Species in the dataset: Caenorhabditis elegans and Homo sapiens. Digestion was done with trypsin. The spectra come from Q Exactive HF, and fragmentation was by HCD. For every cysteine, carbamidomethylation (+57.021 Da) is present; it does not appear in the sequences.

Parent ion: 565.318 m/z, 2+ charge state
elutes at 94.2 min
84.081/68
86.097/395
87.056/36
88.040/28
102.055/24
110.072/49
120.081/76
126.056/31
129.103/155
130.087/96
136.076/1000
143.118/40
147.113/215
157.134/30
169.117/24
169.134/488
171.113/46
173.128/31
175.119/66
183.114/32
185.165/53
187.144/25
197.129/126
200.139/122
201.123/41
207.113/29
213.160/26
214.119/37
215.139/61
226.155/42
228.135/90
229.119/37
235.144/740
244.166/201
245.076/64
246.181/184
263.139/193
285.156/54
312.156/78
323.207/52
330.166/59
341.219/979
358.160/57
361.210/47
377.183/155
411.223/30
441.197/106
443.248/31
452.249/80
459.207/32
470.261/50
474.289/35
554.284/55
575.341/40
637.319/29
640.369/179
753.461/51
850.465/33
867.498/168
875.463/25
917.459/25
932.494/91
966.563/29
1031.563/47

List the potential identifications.
YVNLGIEPPK, probability 99%

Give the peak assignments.
84.081 [imm K-NH3], 86.097 [imm L/I], 87.056 [imm N], 102.055 [imm E], 129.103 [y_1-H2O+], 130.087 [y_1-NH3+], 136.076 [imm Y], 143.118 [internal LG-CO], 147.113 [y_1+], 171.113 [internal LG], 200.139 [internal NL-CO], 214.119 [internal VN], 226.155 [y_2-H2O+], 228.135 [internal NL], 235.144 [a_2+], 244.166 [y_2+], 263.139 [b_2+], 285.156 [internal NLG], 323.207 [y_3-H2O+], 341.219 [y_3+], 377.183 [b_3+], 452.249 [y_4-H2O+], 470.261 [y_4+], 640.369 [y_6+], 850.465 [y_8-NH3+], 867.498 [y_8+], 966.563 [y_9+]

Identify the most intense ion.
m/z 136.076, ion imm Y, the immonium ion of tyrosine.

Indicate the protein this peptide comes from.
26S proteasome regulatory subunit 7 (rpt-1, Q18787, Caenorhabditis elegans), residues 203 to 212.

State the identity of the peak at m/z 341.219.
You are looking at y_3+ at m/z 341.219, which corresponds to the last 3 residues (PPK), charge 1+.

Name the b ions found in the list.
b2 and b3.